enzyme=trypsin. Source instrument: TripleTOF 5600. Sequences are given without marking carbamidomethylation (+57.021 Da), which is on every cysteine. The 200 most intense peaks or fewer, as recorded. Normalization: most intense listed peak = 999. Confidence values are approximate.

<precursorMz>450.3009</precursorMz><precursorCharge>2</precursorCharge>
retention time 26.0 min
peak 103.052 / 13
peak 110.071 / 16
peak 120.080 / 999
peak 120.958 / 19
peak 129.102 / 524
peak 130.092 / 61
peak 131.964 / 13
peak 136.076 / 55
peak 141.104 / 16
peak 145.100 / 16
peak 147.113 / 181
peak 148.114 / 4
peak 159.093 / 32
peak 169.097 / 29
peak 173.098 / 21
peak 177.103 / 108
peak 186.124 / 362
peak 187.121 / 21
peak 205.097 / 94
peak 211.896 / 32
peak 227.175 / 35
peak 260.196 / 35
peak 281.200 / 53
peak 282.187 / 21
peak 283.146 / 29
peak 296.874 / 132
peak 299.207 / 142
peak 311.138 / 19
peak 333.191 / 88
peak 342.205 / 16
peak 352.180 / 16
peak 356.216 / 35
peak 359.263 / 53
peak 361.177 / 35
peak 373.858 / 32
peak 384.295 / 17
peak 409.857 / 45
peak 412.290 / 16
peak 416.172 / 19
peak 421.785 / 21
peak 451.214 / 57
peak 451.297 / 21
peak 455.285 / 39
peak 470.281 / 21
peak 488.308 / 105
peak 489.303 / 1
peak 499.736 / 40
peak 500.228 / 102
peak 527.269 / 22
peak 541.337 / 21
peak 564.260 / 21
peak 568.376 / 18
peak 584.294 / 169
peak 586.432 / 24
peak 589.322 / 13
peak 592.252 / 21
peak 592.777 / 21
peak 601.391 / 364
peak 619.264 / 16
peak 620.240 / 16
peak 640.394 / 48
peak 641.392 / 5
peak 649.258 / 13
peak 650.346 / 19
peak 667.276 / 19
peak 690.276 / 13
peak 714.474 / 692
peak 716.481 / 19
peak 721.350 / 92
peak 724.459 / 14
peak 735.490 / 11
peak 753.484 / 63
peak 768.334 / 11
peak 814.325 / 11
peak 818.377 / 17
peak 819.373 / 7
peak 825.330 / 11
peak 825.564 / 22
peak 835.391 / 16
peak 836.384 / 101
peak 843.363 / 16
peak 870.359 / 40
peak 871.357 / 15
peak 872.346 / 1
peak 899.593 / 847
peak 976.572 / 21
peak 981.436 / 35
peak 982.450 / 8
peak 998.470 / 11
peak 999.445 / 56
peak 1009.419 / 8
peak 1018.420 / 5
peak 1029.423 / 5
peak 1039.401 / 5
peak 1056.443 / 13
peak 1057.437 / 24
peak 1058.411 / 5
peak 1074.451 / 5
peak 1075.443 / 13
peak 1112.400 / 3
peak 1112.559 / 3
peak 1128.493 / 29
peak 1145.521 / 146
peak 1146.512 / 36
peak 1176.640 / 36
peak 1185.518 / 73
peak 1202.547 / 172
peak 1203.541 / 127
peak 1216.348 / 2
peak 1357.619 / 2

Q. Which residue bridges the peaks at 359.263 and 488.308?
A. They sit 129.045 apart, and that matches glutamate (E) (residue mass 129.043).

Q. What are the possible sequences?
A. {"GKILEVLK": "99%"}

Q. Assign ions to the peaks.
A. 129.102 -> y1-H2O, 147.113 -> y1, 169.097 -> b2-NH3, 186.124 -> b2, 260.196 -> y2, 281.200 -> b3-H2O, 299.207 -> b3, 356.216 -> int ILE, 359.263 -> y3, 384.295 -> a4, 412.290 -> b4, 421.785 -> y7²⁺, 455.285 -> int ILEV, 488.308 -> y4, 541.337 -> b5, 601.391 -> y5, 640.394 -> b6, 641.392 -> b6+i, 714.474 -> y6, 753.484 -> b7, 899.593 -> prec

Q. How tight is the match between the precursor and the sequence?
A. The theoretical m/z is 450.2999, which gives an error of +2.3 ppm.

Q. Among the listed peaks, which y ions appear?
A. y1, y2, y3, y4, y5, y6 and y7.